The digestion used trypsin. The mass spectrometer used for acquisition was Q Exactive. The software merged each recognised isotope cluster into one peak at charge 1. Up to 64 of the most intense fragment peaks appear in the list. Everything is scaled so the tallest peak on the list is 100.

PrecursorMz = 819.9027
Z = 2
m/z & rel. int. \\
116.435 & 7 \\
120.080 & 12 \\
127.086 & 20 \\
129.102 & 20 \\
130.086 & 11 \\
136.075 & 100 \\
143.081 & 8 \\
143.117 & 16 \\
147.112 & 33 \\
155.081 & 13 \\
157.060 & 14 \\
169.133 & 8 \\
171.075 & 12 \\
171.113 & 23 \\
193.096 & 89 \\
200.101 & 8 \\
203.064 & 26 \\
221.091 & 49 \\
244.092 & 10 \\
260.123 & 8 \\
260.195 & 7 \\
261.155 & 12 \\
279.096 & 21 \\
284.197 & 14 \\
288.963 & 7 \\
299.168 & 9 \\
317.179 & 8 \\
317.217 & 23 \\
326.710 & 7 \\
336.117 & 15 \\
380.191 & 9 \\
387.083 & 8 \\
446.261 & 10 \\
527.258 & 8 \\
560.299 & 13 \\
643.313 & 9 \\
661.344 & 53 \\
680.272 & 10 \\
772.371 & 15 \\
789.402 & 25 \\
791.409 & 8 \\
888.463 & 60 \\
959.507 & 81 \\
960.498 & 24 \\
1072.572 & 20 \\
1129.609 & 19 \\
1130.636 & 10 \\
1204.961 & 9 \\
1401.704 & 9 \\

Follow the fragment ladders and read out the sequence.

The precursor at m/z 819.9027, charge 2+, has a neutral mass of 1637.791 Da.

From a start of water plus a proton (19.018), the y ions read from the C-terminal end:
y1 147.112: +128.094 = K
y2 260.195: +113.083 = L/I
y3 317.217: +57.022 = G
y4 446.261: +129.044 = E
y5 560.299: +114.038 = N
y6 661.344: +101.045 = T
y7 789.402: +128.058 = Q
y8 888.463: +99.061 = V
y9 959.507: +71.044 = A
y11 1129.609: +170.102 = perhaps A + V, or G + L/I (order unknown)
From: last y ion; to: whole peptide (MH+); difference: 509.19 = a gap, left open

Here is the b series, read from the N-terminus and starting from a proton (1.007):
b2 221.091: +220.084 = perhaps G + Y (order unknown)
b3 336.117: +115.026 = D
b? 680.272: +344.155 = a gap, left open

From b 336.117, y 1129.609 and the neutral mass: 174.08 = a mass that would fit S + S

So far the sequence reads {220.084}D{174.08}{170.102}AVQTNEGLK, with masses in place of the unread parts. I and L are not distinguished.

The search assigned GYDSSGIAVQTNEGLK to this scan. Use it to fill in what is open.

220.084: GY, 220.085 by calculation
174.08: SS, 174.064 by calculation
170.102: GI, 170.106 by calculation
Calculated mass 1637.790 Da; observed 1637.791 Da.

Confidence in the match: firm, 99%
Labelled peaks: y1+ at 147.11, y2+ at 260.20, y3+ at 317.22, y4+ at 446.26, y5+ at 560.30, y6+ at 661.34, y7+ at 789.40, y8+ at 888.46, y9+ at 959.51, y11+ at 1129.61, b2+ at 221.09, b3+ at 336.12, b7+ at 680.27, y1-H2O+ at 129.10, y1-NH3+ at 130.09, y7-NH3+ at 772.37, a2+ at 193.10, int GI-CO at 143.12, int GI at 171.11, int DS at 203.06, int NE at 244.09, int YD at 279.10, int IAV at 284.20, int AVQ at 299.17, imm(Y) at 136.08